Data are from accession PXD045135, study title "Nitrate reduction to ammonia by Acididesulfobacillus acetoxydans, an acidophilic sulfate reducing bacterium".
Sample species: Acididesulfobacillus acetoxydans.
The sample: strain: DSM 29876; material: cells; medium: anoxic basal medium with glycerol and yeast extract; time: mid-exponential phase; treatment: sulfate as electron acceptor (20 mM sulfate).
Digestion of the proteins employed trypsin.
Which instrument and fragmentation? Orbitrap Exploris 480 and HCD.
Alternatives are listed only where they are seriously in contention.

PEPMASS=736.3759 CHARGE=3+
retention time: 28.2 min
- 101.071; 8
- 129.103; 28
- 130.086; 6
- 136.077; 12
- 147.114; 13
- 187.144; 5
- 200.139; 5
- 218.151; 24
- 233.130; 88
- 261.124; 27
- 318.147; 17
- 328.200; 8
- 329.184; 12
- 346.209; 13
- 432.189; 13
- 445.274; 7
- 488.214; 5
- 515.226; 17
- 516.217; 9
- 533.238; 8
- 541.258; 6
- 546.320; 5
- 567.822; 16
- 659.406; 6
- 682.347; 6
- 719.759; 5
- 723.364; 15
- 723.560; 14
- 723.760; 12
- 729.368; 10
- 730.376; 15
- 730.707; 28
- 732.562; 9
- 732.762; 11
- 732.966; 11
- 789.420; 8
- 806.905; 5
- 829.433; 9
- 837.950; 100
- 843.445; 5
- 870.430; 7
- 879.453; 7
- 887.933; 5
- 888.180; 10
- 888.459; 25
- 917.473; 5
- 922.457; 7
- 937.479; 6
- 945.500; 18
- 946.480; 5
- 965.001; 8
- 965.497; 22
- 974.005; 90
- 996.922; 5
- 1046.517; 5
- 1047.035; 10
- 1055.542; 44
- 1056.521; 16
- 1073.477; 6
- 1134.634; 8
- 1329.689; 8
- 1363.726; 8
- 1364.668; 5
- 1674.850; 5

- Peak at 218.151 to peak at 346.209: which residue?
  That is a gap of 128.058, so it matches glutamine (Q) (residue mass 128.059).

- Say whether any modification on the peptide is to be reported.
  No modifications to list.

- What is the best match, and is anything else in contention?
  PYGNTPTLNDFGRDLTVQAK (99%)

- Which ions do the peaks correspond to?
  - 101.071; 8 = Imm-Q
- 129.103; 28 = y1-H2O
- 130.086; 6 = y1-NH3
- 136.077; 12 = Imm-Y
- 147.114; 13 = y1
- 187.144; 5 = none
- 200.139; 5 = y2-H2O
- 218.151; 24 = y2
- 233.130; 88 = a2
- 261.124; 27 = b2
- 318.147; 17 = b3
- 328.200; 8 = y3-H2O
- 329.184; 12 = y3-NH3
- 346.209; 13 = y3
- 432.189; 13 = b4
- 445.274; 7 = y4
- 488.214; 5 = none
- 515.226; 17 = b5-H2O
- 516.217; 9 = b5-NH3
- 533.238; 8 = b5
- 541.258; 6 = none
- 546.320; 5 = y5
- 567.822; 16 = y10^2
- 659.406; 6 = y6
- 682.347; 6 = y12^2
- 719.759; 5 = none
- 723.364; 15 = none
- 723.560; 14 = none
- 723.760; 12 = none
- 729.368; 10 = none
- 730.376; 15 = p-H2O^3
- 730.707; 28 = p-NH3^3
- 732.562; 9 = none
- 732.762; 11 = none
- 732.966; 11 = none
- 789.420; 8 = y14^2
- 806.905; 5 = none
- 829.433; 9 = y15-NH3^2
- 837.950; 100 = y15^2
- 843.445; 5 = none
- 870.430; 7 = none
- 879.453; 7 = y16-H2O^2
- 887.933; 5 = none
- 888.180; 10 = none
- 888.459; 25 = y16^2
- 917.473; 5 = none
- 922.457; 7 = b17-H2O^2
- 937.479; 6 = none
- 945.500; 18 = y17^2
- 946.480; 5 = none
- 965.001; 8 = y18-H2O^2
- 965.497; 22 = y18-NH3^2
- 974.005; 90 = y18^2
- 996.922; 5 = none
- 1046.517; 5 = y19-H2O^2
- 1047.035; 10 = y19-NH3^2
- 1055.542; 44 = y19^2
- 1056.521; 16 = none
- 1073.477; 6 = b10
- 1134.634; 8 = y10
- 1329.689; 8 = none
- 1363.726; 8 = none
- 1364.668; 5 = none
- 1674.850; 5 = none

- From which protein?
  ATP-dependent Clp protease ATP-binding subunit signature (DEACI_0692, A0A8S0VVS2), residues 165 to 184.

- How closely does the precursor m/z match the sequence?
  A theoretical m/z of 736.3746 puts the error at +1.8 ppm.